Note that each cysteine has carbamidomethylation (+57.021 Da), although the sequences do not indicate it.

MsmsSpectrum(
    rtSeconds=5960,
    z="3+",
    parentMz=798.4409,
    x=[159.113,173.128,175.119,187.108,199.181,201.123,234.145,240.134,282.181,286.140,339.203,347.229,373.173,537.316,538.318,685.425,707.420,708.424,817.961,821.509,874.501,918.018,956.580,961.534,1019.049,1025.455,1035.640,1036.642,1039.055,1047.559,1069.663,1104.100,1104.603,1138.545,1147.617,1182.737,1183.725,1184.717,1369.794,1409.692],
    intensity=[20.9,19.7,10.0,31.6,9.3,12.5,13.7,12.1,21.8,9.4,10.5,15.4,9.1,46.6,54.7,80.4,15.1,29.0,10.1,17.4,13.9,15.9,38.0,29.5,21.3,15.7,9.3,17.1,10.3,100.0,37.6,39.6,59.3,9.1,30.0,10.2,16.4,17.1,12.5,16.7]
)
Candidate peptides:
  VSLGDSSLEADHIISAIPAAVLSK: firm
Modified residues: none
Chemical formula: C105H177N27O36
Monoisotopic mass: 2392.2850 Da
Share of listed intensity explained: 68%
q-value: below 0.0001
Order not fixed by the main ion series: E9-H12, S15-I17, P18-V21, S23-K24
Peaks accounted for:
159.11 a2
173.13 SL-28 internal
187.11 b2
201.12 SL internal
234.15 y2
240.13 PAA internal
282.18 b3-18
286.14 LGD internal
339.20 b4-18
347.23 y3
373.17 SLGD internal
685.43 y7
817.96 y16^2+
874.50 y17^2+
918.02 y18^2+
956.58 y10
961.53 y19^2+
1019.05 y20^2+
1047.56 y21^2+
1069.66 y11
1104.10 y22^2+
1104.60 y22^2+ isotope
1147.62 y23^2+
1182.74 y12

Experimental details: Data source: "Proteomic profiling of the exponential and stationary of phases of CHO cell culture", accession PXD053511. Material from Cricetulus griseus was analysed. Sample conditions: strain: CHO-K1GS (non-antibody producing); material: cell pellet; medium: CD FortiCHO with 4 mM L-glutamine; treatment: cycloheximide before harvest; dose: 100 µg/ml for 5 min; time: 96 h (exponential phase). The digestion used trypsin. The spectra come from Orbitrap Eclipse, and fragmentation was by HCD.